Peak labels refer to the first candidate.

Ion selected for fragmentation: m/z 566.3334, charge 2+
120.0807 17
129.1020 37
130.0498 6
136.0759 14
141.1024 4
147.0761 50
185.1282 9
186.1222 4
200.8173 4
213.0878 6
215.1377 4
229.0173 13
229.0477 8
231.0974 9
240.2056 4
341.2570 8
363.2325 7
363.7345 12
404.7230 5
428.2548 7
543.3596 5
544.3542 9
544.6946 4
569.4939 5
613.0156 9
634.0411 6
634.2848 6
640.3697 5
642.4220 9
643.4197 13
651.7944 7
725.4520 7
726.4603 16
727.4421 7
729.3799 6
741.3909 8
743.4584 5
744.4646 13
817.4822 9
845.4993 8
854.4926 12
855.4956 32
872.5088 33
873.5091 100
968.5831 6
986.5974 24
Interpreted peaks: 147.0761: y2 +AG, 341.2570: b3 +KLV, 543.3596: b5 +TT, 642.4220: b6 +V, 743.4584: b7 +T, 872.5088: b8 +E, 725.4520: b7-H2O, 363.2325: b7-H2O^2, 854.4926: b8-H2O, 855.4956: b8-NH3, 968.5831: b9-NH3
Peptide: KLVTTVTEIAG
Reliability: 99%
Modifications: none | Calculated monoisotopic mass: 1130.6547 Da | Precursor mass error: -2.2 ppm | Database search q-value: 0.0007 | Protein match: Adenylyl cyclase-associated protein 1 (CAP1, Q01518) | Protein's organism: Homo sapiens | Precursor neutral mass: 1130.652 Da | Order not fixed by the main ion series: K1-V3, A10-G11

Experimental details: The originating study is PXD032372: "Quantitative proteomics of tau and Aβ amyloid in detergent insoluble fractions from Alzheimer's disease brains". Taxonomy: Homo sapiens. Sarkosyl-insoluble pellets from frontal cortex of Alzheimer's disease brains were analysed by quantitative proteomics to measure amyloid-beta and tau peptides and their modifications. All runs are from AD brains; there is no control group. Experimental condition: material: frontal cortex; clinical group: Alzheimer's disease. The protease used was Lys-N. Which instrument and fragmentation? Orbitrap Eclipse and HCD.